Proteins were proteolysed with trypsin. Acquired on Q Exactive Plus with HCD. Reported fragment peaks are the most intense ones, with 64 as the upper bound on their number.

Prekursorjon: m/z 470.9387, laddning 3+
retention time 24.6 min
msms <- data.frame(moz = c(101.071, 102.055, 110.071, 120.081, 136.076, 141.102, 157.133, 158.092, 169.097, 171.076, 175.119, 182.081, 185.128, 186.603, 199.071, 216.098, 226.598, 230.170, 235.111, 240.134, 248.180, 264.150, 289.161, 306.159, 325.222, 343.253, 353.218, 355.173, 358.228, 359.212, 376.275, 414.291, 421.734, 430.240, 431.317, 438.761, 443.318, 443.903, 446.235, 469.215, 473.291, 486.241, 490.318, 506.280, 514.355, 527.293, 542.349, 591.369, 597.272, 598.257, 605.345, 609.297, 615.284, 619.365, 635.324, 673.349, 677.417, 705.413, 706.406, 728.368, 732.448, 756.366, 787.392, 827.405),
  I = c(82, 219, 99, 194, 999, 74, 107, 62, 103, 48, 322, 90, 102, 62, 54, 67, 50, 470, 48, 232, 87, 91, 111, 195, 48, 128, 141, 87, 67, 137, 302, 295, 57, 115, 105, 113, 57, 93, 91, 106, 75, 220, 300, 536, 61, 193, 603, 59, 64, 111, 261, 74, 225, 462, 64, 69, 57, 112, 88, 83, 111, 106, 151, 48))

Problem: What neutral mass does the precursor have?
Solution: A neutral mass of 1409.794 Da follows from (m/z − 1.00728) × 3.

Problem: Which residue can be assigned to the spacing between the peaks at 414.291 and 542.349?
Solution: The distance between the peaks is 128.058, which fits the residue mass of glutamine (Q), 128.059.

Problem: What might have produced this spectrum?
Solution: [TMT6plex]-LAQYTDNK[TMT6plex], 99%

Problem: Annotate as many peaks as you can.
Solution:
ion	m/z
immonium Q	101.071
immonium Y	136.076
tag ion	230.170
b1	343.253
y1	376.275
b2	414.291
y2-NH3	473.291
y2	490.318
a3	514.355
b3	542.349
y3	605.345
a4	677.417
b4	705.413
Further peaks fit a co-eluting peptide: [TMT6plex]-EGWANVPPGTR, charge 3, m/z 471.59; its peaks: y1 175.119, y4 430.240, y5 527.293, b4 673.349, b5 787.392